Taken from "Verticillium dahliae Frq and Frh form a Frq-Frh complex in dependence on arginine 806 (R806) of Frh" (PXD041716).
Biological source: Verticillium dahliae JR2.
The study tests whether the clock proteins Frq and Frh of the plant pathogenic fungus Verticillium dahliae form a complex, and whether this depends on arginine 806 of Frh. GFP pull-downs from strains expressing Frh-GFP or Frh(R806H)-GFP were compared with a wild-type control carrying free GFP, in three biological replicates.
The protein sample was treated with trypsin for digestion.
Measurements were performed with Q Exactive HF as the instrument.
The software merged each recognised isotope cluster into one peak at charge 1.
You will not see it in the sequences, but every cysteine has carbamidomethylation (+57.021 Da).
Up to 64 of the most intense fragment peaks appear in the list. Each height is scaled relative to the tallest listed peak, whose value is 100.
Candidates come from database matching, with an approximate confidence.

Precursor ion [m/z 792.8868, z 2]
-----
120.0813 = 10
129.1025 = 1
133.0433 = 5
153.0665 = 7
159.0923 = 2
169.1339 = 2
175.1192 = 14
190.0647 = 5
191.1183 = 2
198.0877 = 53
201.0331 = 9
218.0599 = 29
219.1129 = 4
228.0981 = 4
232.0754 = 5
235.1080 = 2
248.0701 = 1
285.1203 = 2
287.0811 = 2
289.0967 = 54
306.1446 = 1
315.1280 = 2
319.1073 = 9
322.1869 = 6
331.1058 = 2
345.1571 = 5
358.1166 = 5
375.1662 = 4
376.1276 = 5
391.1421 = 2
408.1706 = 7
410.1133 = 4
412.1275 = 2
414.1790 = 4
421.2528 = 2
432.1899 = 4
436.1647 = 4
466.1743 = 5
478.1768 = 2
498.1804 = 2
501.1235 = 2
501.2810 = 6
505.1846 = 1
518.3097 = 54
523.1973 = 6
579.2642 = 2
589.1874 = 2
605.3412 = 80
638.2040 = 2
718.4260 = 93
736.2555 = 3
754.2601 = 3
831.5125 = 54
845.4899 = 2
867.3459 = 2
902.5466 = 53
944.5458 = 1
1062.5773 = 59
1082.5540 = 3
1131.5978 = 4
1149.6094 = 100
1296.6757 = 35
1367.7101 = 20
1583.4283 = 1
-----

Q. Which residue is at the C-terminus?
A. R = arginine.

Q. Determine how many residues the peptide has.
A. It has 14 residues.

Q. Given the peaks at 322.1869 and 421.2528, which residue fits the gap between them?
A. For a gap of 99.0659, the match is valine (V), with residue mass 99.0684.

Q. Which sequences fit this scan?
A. GCAFSCAILSPVFR
Reliability: 99%

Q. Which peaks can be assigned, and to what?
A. 120.0813 -> imm(F) | 133.0433 -> imm(C(cam)) | 175.1192 -> y1 | 190.0647 -> a2 | 191.1183 -> int. AF-CO | 218.0599 -> b2 | 219.1129 -> int. AF | 232.0754 -> int. CA | 235.1080 -> int. FS | 248.0701 -> int. SC | 289.0967 -> b3 | 306.1446 -> int. AFS | 319.1073 -> int. SCA | 322.1869 -> y2 | 345.1571 -> int. CAI | 408.1706 -> a4 | 421.2528 -> y3 | 432.1899 -> int. SCAI | 436.1647 -> b4 | 466.1743 -> int. CAFS | 501.2810 -> y4-NH3 | 505.1846 -> b5-H2O | 518.3097 -> y4 | 523.1973 -> b5 | 605.3412 -> y5 | 718.4260 -> y6 | 736.2555 -> b7-H2O | 754.2601 -> b7 | 831.5125 -> y7 | 867.3459 -> b8 | 902.5466 -> y8 | 1062.5773 -> y9 | 1131.5978 -> y10-H2O | 1149.6094 -> y10 | 1296.6757 -> y11 | 1367.7101 -> y12

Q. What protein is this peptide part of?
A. Heat shock protein Hsp88 (BJF96_g2480, A0A2J8CB36), residues 373 to 386.

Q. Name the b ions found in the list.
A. b2, b3, b4, b5, b7 and b8.

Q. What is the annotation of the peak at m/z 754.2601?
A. That peak, m/z 754.2601, is b7: the first 7 residues (GCAFSCA), charge 1+.

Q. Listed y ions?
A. y1, y2, y3, y4, y5, y6, y7, y8, y9, y10, y11 and y12.